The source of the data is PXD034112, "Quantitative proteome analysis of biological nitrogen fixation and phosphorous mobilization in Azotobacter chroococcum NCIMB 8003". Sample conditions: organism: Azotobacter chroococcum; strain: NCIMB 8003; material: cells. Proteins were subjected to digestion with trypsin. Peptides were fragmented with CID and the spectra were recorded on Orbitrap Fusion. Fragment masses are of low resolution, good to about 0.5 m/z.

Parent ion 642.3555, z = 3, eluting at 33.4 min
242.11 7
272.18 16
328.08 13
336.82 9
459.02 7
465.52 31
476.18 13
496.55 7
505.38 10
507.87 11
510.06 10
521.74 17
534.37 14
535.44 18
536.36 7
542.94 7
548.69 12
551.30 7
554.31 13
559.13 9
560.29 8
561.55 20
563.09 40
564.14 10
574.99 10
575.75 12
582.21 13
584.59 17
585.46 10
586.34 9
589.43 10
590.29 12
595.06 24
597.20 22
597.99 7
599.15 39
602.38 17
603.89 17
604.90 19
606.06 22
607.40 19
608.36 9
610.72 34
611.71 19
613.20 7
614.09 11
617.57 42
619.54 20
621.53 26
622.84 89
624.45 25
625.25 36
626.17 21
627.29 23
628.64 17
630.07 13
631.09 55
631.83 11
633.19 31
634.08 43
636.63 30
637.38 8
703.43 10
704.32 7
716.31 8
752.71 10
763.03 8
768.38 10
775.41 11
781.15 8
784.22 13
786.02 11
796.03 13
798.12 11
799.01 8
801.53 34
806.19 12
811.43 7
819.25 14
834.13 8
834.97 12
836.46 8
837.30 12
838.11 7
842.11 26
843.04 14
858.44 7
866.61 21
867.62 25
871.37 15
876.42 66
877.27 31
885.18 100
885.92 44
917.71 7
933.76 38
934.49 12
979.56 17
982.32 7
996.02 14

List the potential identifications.
1) RPAPLHEQLYQNFRR (99%)

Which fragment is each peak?
| m/z | ion |
|---|---|
| 336.82 | b6++ |
| 465.52 | b8++ |
| 521.74 | b9++ |
| 535.44 | b5+ |
| 536.36 | b5+ 13C |
| 563.09 | y8++ |
| 627.29 | y9++ |
| 636.63 | parent-H2O+++ |
| 752.71 | y11++ |
| 798.12 | b13++ |
| 836.46 | y13++ |
| 876.42 | b14++ |
| 885.18 | y14++ |

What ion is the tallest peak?
Ion y14++ is the peak at m/z 885.18: the last 14 residues (PAPLHEQLYQNFRR), charge 2+.

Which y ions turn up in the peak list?
y8, y9, y11, y13 and y14.

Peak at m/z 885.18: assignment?
That peak, m/z 885.18, is y14++: the last 14 residues (PAPLHEQLYQNFRR), charge 2+.